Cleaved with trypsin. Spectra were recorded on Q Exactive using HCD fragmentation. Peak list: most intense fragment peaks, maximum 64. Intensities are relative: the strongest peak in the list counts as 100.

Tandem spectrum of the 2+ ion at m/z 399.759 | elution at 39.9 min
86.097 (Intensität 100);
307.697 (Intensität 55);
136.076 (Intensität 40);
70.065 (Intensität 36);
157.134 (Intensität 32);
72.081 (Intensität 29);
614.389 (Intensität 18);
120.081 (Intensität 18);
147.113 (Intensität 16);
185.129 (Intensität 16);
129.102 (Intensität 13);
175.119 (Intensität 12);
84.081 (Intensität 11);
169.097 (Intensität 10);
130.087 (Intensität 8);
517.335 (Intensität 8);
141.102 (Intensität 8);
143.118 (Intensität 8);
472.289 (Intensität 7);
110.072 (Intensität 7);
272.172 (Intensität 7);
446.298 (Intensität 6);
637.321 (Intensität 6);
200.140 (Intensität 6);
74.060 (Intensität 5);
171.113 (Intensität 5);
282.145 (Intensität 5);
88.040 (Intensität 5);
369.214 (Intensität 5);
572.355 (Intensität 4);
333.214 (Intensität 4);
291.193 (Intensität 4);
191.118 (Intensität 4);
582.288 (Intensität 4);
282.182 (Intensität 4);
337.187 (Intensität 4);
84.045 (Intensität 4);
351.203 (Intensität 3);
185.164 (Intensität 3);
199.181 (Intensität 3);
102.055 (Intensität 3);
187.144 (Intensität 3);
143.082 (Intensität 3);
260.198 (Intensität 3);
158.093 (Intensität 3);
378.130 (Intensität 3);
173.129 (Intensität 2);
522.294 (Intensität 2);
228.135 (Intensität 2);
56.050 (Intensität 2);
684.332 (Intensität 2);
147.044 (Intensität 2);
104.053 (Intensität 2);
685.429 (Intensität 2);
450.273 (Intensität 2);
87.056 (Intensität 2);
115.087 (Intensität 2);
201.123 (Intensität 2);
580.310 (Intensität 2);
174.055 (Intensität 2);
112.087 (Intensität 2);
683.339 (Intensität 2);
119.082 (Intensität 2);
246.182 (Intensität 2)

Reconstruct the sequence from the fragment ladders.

The precursor at m/z 399.759, charge 2+, has a neutral mass of 797.503 Da.

y ions: C-terminus first, starting mass water plus a proton (19.018):
y1 147.113: +128.095 = K
y2 246.182: +99.069 = V
y3 333.214: +87.032 = S
y4 446.298: +113.084 = L/I
y5 517.335: +71.037 = A
y6 614.389: +97.054 = P
y7 685.429: +71.040 = A
From the final y ion to the whole peptide (MH+): 113.08 = L/I

Stepping through the b ions from the N-terminus, beginning from a proton (1.007):
b2 185.129: +184.122 = tentatively A + L/I, order unknown
b3 282.182: +97.053 = P

LAPALSVK, calculated mass 797.501 Da, is the peptide that was matched. Note that the steps do not separate L from I.

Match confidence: near certain
Marked peaks: 86.097 = immonium L/I, 307.697 = y6++, 70.065 = immonium P, 157.134 = a2, 72.081 = immonium V, 614.389 = y6, 147.113 = y1, 185.129 = b2, 129.102 = y1-H2O, 84.081 = immonium K-NH3, 169.097 = internal-AP, 130.087 = y1-NH3, 517.335 = y5, 141.102 = internal-AP-CO, 446.298 = y4, 369.214 = internal-PALS, 333.214 = y3, 282.182 = b3, 173.129 = internal-LS-CO, 685.429 = y7, 201.123 = internal-LS, 246.182 = y2